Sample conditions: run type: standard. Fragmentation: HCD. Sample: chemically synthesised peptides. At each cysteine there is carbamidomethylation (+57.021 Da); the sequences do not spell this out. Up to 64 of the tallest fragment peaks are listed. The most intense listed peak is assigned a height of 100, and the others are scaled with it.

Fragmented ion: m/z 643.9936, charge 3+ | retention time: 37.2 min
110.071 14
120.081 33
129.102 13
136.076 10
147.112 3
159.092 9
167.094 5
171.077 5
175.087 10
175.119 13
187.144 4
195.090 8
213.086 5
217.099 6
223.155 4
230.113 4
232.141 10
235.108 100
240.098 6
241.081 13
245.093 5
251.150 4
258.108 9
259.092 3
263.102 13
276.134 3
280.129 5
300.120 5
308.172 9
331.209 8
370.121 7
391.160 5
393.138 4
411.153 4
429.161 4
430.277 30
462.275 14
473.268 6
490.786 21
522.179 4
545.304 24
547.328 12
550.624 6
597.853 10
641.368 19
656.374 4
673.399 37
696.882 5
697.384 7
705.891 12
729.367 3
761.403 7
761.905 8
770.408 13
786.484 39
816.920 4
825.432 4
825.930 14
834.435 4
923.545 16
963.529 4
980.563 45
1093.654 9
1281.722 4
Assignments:
| m/z | ion |
|---|---|
| 175.12 | y1+ +R |
| 232.14 | y2+ +G |
| 331.21 | y3+ +V |
| 430.28 | y4+ +V |
| 545.30 | y5+ +D |
| 673.40 | y6+ +K |
| 786.48 | y7+ +L |
| 923.55 | y8+ +H |
| 462.28 | y8++ |
| 980.56 | y9+ +G |
| 490.79 | y9++ |
| 1093.65 | y10+ +I |
| 547.33 | y10++ |
| 597.85 | y11++ +T |
| 1281.72 | y12+ +S |
| 641.37 | y12++ |
| 705.89 | y13++ +E |
| 770.41 | y14++ +E |
| 834.44 | y15++ +Q |
| 263.10 | b2+ +DF |
| 391.16 | b3+ +Q |
| 656.37 | y6-NH3+ |
| 963.53 | y9-NH3+ |
| 696.88 | y13-H2O++ |
| 761.40 | y14-H2O++ |
| 825.43 | y15-H2O++ |
| 825.93 | y15-NH3++ |
| 245.09 | b2-H2O+ |
| 235.11 | a2+ |
| 223.16 | int(HL-CO) |
| 230.11 | int(QE-CO) |
| 240.10 | int(QE-H2O) |
| 241.08 | int(EE-H2O) |
| 251.15 | int(HL) |
| 258.11 | int(QE) |
| 259.09 | int(EE) |
| 276.13 | int(FQ) |
| 308.17 | int(IGH) |
| 110.07 | imm H |
| 120.08 | imm F |
| 697.38 | y13-H2O++ M+1 |
| 761.91 | y14-H2O++ M+1 |
Proposed peptide: DFQEESTIGHLKDVVGR (prob. 99%)
Modified residues: none; Precursor mass error: -0.1 ppm; Backbone bonds with an ion: 15 of 16; Observed mass: 1928.959 Da; Order taken from the database: D1-F2